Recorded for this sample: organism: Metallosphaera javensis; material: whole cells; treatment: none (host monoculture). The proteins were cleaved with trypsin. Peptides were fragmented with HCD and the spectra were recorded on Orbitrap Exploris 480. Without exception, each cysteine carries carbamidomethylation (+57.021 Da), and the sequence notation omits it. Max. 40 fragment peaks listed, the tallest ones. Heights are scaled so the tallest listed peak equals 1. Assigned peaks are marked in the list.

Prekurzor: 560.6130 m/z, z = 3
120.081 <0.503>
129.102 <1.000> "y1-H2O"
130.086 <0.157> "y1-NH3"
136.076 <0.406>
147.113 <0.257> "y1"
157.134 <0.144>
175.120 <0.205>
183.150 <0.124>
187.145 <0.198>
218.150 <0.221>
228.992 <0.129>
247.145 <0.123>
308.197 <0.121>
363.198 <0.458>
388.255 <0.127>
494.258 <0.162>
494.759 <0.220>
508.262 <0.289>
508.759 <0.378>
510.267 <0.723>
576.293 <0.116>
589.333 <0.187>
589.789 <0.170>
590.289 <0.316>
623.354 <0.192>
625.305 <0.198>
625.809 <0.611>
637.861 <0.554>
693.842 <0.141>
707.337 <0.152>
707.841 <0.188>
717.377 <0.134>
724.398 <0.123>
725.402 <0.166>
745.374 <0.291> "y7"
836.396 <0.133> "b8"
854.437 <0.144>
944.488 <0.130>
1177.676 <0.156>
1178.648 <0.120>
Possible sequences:
* DHQVAGIDVPTDGEVK (confidence 0.60)